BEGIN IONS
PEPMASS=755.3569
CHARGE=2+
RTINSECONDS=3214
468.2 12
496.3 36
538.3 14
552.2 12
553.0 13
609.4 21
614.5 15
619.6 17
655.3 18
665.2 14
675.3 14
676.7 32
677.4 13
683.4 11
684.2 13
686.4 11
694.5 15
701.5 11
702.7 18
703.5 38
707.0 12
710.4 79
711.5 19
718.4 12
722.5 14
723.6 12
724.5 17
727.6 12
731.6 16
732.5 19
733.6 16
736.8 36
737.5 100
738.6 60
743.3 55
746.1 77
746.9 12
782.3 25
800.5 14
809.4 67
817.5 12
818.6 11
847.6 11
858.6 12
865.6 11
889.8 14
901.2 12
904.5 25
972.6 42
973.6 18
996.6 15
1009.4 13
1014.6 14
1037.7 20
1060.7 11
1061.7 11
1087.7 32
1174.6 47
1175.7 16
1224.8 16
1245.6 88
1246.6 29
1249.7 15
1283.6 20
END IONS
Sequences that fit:
  YTASDYVTLGEYK, secure, 99%
Chemical formula: C69H100N14O24
Backbone bonds with an ion: 8 of 12
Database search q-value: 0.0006
Source protein: peptidylprolyl isomerase (SAMN02745229_02858, A0A1M6A0D5)
Precursor neutral mass: 1508.699 Da
Order not shown by the fragments: Y1-T2, G10-K13
Peak annotations: y4 at 496.3 | b5 at 538.3 | y5 at 609.4 | b6-H2O at 683.4 | y6 at 710.4 | y6 13C at 711.5 | p-H2O++ at 746.1 | b7-H2O at 782.3 | b7 at 800.5 | y7 at 809.4 | y8 at 972.6 | y8 13C at 973.6 | b9-H2O at 996.6 | b9 at 1014.6 | y9 at 1087.7 | y10 at 1174.6 | y10 13C at 1175.7 | y11 at 1245.6 | y11 13C at 1246.6

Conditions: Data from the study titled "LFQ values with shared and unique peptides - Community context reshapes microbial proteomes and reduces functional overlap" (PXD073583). Conditions of this sample: medium: YCFA medium. Protein digestion was performed with trypsin. Note that fragmentation was by CID. Fragments were measured at unit resolution, so match them within 0.5 m/z.